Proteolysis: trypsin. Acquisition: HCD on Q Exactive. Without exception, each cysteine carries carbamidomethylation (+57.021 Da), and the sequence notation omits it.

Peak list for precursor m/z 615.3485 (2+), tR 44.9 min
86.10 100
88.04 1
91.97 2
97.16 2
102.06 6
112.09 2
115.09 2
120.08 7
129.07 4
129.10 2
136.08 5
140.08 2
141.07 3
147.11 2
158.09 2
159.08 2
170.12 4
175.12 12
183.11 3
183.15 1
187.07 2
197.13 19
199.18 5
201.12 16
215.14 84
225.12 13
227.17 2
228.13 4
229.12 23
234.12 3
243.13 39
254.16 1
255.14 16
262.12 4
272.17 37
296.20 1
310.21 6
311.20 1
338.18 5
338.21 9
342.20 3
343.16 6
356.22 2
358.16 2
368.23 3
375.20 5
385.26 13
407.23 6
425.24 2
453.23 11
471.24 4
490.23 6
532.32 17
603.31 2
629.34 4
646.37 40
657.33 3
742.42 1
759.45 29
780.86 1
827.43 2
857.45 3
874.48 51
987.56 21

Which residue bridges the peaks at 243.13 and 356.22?
That is a gap of 113.09, so it matches leucine or isoleucine (L/I) (residue mass 113.08).

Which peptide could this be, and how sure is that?
- ELIDINFLPR [99%]

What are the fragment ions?
L/I immonium 86.10, D immonium 88.04, a1+ 102.06, R-NH3 immonium 112.09, F immonium 120.08, y1-NH3+ 158.09, y1+ 175.12, int LI-CO 199.18, int ID-CO 201.12, a2+ 215.14, b2-H2O+ 225.12, int LI 227.17, int IN 228.13, int ID 229.12, int NF-CO 234.12, b2+ 243.13, y2-H2O+ 254.16, y2-NH3+ 255.14, int NF 262.12, y2+ 272.17, b3-H2O+ 338.21, int LID 342.20, int DIN 343.16, b3+ 356.22, y3-NH3+ 368.23, int INF 375.20, y3+ 385.26, b4-H2O+ 453.23, b4+ 471.24, int DINF 490.23, y4+ 532.32, y5-NH3+ 629.34, y5+ 646.37, y6-NH3+ 742.42, y6+ 759.45, b7-H2O+ 827.43, y7-NH3+ 857.45, y7+ 874.48, y8+ 987.56

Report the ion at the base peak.
The signal at m/z 86.10 is annotated L/I immonium: the immonium ion of leucine or isoleucine.

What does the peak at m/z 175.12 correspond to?
The peak at m/z 175.12 is assigned to y1+, which represents the last residue (R), charge 1+.

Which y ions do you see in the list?
y1, y2, y3, y4, y5, y6, y7 and y8.

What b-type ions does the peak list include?
b2, b3 and b4.